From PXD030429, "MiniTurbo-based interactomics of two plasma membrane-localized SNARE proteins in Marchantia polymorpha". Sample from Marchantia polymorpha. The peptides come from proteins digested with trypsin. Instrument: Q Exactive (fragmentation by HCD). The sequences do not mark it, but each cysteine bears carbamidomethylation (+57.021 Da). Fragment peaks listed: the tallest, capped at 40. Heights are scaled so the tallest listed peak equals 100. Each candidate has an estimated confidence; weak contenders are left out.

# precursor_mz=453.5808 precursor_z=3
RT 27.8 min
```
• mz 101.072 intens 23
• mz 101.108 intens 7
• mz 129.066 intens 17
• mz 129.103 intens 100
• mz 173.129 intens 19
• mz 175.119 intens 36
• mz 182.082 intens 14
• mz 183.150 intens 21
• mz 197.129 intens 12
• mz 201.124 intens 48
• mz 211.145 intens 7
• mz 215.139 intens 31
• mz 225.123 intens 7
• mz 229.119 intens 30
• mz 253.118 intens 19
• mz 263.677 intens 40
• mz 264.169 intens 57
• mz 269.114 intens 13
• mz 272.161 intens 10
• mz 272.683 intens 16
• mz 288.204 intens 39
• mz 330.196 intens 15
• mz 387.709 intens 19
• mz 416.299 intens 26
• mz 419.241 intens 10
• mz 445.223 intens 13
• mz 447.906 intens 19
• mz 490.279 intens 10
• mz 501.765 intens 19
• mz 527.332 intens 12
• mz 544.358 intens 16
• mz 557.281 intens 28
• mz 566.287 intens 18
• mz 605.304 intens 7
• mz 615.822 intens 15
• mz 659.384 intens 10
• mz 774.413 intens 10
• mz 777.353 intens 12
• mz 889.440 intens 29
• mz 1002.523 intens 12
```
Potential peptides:
1) KVEIDDDQKLR	99%
Mods: none; Monoisotopic mass: 1357.7201 Da; Intensity explained: 61%; Bond coverage: 10 of 10; Neutral mass: 1357.721 Da; Residues the ladder does not order: none
Annotation: 101.07 is Q immonium | 101.11 is a1 | 175.12 is y1 | 201.12 is int. VE-CO | 211.15 is b2-NH3 | 229.12 is int. VE | 264.17 is y4-NH3(2+) | 272.68 is y4(2+) | 288.20 is y2 | 330.20 is y5(2+) | 387.71 is y6(2+) | 416.30 is y3 | 445.22 is y7(2+) | 447.91 is prec-NH3(3+) | 501.77 is y8(2+) | 527.33 is y4-NH3 | 544.36 is y4 | 557.28 is y9-H2O(2+) | 566.29 is y9(2+) | 615.82 is y10(2+) | 659.38 is y5 | 774.41 is y6 | 889.44 is y7 | 1002.52 is y8